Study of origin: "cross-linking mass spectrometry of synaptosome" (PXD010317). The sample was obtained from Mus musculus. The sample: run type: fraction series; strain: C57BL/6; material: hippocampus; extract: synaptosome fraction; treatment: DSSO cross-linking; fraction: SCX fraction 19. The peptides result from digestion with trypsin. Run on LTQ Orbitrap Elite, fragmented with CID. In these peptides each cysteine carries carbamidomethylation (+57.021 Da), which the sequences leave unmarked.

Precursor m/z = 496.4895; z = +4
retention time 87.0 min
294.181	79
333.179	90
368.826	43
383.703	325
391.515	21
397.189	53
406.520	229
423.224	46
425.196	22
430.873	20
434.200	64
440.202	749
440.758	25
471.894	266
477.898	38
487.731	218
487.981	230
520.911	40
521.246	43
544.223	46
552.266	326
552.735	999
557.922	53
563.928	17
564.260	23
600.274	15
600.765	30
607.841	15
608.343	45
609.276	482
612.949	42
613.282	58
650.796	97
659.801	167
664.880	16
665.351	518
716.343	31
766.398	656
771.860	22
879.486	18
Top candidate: KMDQDKDDQITLEEFK (90%)
PTMs: none
Molecular formula: C84H135N21O32S
Mass error: -0.7 ppm
Explained intensity: 83%
Bonds covered: 7 of 15
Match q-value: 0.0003
Source protein: Hippocalcin-like protein 4 (Hpcal4, Q8BGZ1)
Organism: Mus musculus
Observed mass: 1981.929 Da
Order not fixed by the main ion series: K1-Q9
Matched peaks:
ion	m/z
y2	294.181
y3	423.224
y4	552.266
y5	665.351
y5^2+	333.179
y6	766.398
y6^2+	383.703
y7	879.486
b9^2+	552.735
b9^3+	368.826
b10^2+	609.276
b10^3+	406.520
b11^2+	659.801
b11^3+	440.202
b12^2+	716.343
b12^3+	477.898
b13^3+	520.911
b14^3+	563.928
b15^3+	612.949
b9-NH3^2+	544.223
b10-H2O^2+	600.274
b10-NH3^2+	600.765
b11-H2O^2+	650.796
b13-H2O^2+	771.860
b13^3+ M+1	521.246
b14^3+ M+1	564.260
b15^3+ M+1	613.282